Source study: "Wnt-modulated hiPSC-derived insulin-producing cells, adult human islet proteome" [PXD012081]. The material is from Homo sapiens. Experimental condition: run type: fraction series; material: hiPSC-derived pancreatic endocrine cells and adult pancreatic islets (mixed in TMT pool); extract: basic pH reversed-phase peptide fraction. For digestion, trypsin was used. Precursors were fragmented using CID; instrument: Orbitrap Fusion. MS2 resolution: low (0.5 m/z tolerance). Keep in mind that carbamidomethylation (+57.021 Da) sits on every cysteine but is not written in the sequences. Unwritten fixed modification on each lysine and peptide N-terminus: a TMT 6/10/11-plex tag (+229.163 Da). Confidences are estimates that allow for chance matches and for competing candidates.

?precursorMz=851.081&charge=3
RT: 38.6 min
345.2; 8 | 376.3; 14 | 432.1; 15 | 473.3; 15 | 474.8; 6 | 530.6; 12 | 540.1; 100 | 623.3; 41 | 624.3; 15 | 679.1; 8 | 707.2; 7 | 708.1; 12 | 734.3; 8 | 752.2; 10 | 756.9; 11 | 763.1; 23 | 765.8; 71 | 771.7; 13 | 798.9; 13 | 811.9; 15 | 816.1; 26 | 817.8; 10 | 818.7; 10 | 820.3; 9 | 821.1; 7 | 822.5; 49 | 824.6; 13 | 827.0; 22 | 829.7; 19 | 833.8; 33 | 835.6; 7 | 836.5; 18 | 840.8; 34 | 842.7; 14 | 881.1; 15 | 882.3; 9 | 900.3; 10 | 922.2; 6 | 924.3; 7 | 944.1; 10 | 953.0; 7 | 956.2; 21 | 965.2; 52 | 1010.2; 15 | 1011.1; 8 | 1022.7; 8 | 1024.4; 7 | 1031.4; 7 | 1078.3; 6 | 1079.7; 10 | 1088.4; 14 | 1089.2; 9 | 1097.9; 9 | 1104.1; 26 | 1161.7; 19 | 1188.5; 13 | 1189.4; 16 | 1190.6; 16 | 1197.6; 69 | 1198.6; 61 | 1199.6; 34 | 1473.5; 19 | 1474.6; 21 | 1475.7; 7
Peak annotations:
376.3	y1
540.1	y5++
679.1	y7++
707.2	y8++
900.3	y11++
965.2	y12++
1022.7	y13++
1104.1	y14++
345.2	b1
623.3	b3
752.2	b4
881.1	b5
1473.5	b10
1024.4	b13++
1088.4	b14++
827.0	y10-H2O++
734.3	b4-H2O
1079.7	b14-H2O++
771.7	y9++ or b11-H2O++
624.3	b3 isotope
882.3	b5 isotope
1474.6	b10 isotope
Top hit: DYDEEEQGYDSEKEK, almost certain
PTMs: only the fixed ones; Elemental formula: C101[13C]12H170N21[15N]3O42; Calculated monoisotopic mass: 2550.2218 Da; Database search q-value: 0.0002; Protein: Serine/arginine-rich splicing factor 11 (SRSF11, Q05519); Taxon: Homo sapiens; Residues the ladder does not order: E6-Q7, Y9-D10, S11-K13